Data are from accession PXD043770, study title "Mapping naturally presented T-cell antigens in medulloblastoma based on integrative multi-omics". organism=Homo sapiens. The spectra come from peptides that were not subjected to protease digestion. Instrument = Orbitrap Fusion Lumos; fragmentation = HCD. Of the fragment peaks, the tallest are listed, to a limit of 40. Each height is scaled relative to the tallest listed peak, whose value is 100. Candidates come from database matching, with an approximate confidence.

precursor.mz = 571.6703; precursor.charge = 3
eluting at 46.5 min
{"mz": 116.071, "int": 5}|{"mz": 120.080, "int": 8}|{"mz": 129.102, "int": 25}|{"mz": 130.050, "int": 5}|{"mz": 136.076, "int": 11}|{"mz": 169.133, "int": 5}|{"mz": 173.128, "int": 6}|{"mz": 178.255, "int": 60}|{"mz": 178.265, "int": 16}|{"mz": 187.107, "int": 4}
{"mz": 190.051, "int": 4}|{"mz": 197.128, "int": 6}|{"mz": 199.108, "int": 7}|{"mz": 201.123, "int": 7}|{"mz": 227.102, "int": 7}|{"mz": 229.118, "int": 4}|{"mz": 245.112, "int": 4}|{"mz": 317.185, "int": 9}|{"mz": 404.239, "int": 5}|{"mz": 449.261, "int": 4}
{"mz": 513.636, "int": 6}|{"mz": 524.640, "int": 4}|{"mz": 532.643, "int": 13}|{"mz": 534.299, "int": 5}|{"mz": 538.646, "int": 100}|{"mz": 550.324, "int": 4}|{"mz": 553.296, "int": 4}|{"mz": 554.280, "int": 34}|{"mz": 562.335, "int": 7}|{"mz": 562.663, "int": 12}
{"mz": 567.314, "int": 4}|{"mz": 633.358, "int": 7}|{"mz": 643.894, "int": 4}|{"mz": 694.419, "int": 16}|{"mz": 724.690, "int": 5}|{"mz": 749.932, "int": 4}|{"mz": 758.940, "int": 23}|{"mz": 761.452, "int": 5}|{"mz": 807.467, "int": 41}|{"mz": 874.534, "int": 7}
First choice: VPETWIILKKKAETG
Conf.: 0.99
PTMs: none
Mass error: +1.1 ppm
Matched intensity: 45%
Bonds covered: 7 of 14
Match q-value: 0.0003
Protein match: Vascular cell adhesion protein 1 (VCAM1, P19320)
Location: 628-642
Residues whose order the peaks leave open: W5-I7, K10-G15
Annotated peaks:
169.133,a2
197.128,b2
317.185,y6++
538.646,y14+++
633.358,y6
643.894,y11++
694.419,y12++
749.932,y13-H2O++
758.940,y13++
761.452,y7
807.467,y14++
874.534,y8